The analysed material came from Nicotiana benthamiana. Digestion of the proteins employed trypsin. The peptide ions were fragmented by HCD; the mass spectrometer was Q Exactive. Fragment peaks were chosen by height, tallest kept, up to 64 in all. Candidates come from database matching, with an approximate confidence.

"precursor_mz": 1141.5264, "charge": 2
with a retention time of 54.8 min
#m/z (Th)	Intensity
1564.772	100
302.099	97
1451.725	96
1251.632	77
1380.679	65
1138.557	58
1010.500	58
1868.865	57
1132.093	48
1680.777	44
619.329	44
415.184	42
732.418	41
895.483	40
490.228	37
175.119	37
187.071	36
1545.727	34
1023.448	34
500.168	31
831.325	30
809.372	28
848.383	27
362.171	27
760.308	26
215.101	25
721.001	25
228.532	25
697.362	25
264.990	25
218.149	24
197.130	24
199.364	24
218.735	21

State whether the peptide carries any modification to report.
No, none.

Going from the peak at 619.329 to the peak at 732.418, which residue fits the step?
The two peaks differ by 113.089; this matches leucine or isoleucine (L/I), residue mass 113.084.

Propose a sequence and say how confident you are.
- DADISEEAAEIQDYIETLEK [99%]

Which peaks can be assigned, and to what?
619.329  y5
732.418  y6
895.483  y7
1010.500  y8
1138.557  y9
1251.632  y10
1380.679  y11
1451.725  y12
187.071  b2
302.099  b3
415.184  b4
760.308  b7
831.325  b8

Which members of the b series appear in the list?
b2, b3, b4, b7 and b8.